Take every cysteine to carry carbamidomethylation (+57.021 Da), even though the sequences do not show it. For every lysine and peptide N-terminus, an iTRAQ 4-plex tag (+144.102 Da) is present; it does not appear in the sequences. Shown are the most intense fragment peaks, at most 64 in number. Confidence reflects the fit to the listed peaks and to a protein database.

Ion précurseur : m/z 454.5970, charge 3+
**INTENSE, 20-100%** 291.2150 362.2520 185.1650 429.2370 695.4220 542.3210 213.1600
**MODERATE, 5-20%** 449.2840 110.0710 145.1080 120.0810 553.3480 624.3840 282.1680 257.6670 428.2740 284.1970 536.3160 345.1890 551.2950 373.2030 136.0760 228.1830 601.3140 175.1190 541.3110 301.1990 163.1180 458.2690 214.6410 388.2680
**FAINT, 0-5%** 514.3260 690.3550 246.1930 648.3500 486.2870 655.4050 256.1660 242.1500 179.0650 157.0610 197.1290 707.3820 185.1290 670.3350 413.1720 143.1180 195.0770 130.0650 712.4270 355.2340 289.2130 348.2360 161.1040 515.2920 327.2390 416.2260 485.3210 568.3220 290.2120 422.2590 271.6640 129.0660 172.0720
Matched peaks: [(291.2150, "y(1)"), (362.2520, "y(2)"), (449.2840, "y(3)"), (536.3160, "y(4)"), (707.3820, "y(6)"), (282.1680, "b(1)"), (429.2370, "b(2)"), (542.3210, "b(3)"), (271.6640, "b(3)++"), (655.4050, "b(4)"), (712.4270, "b(5)"), (690.3550, "y(6)-NH3"), (345.1890, "y(6)-H2O++"), (458.2690, "y(8)-H2O++"), (514.3260, "a(3)"), (172.0720, "int GN"), (284.1970, "int LLG"), (110.0710, "Imm-H"), (120.0810, "Imm-F"), (145.1080, "whole tag")]
Candidate peptides:
* HFLLGNSSAK | 99%
Modified residues: only the fixed ones
Molecular formula: C56[13C]6H100N16[15N]2O16
Theoretical neutral mass: 1360.7707 Da
Mass error: -1.1 ppm
Bonds covered: 9 of 9
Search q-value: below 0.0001
From protein: Synaptogyrin-4 (Syngr4, Q9Z1L2)
Protein's organism: Mus musculus
Residues whose order the peaks leave open: none

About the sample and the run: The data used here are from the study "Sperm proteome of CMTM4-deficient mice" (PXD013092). The analysed material came from Mus musculus. The sample: material: sperm; itraq mix: Cmtm4 knockout and wild type. For digestion, trypsin was used. The experiment used Q Exactive as its mass spectrometer.